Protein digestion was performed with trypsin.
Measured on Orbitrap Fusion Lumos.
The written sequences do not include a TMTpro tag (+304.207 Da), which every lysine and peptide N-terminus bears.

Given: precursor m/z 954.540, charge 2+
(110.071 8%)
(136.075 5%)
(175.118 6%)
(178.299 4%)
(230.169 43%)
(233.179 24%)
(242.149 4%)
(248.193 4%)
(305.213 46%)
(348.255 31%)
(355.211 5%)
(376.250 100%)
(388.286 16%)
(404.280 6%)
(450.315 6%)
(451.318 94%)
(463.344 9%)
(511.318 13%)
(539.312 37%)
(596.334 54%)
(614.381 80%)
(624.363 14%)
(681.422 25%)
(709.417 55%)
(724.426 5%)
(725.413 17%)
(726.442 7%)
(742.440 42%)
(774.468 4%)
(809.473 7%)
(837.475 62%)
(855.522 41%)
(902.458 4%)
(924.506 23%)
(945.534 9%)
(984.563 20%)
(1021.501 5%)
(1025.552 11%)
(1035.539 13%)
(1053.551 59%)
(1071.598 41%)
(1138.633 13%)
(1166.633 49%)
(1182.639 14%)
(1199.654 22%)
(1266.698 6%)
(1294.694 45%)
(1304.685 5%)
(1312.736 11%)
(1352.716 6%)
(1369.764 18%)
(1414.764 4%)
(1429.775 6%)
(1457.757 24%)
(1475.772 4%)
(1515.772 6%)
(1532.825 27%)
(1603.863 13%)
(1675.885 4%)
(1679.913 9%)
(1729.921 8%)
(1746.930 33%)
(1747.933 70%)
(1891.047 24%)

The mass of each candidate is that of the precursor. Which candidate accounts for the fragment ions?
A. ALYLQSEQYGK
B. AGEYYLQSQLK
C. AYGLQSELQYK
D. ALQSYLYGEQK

Chosen: C (AYGLQSELQYK).

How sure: very high
Annotation: 136.08 = imm. Y, 242.15 = internal-LQ, 305.21 = intact tag, 348.26 = a1, 376.25 = b1, 451.32 = y1, 511.32 = a2, 539.31 = b2, 596.33 = b3, 614.38 = y2, 681.42 = a4, 709.42 = b4, 724.43 = y3-H2O, 725.41 = y3-NH3, 742.44 = y3, 837.48 = b5, 855.52 = y4, 924.51 = b6, 945.53 = parent-H2O^2+, 984.56 = y5, 1025.55 = a7, 1035.54 = b7-H2O, 1053.55 = b7, 1071.60 = y6, 1138.63 = a8, 1166.63 = b8, 1182.64 = y7-NH3, 1199.65 = y7, 1266.70 = a9, 1294.69 = b9, 1312.74 = y8, 1369.76 = y9, 1457.76 = b10, 1532.83 = y10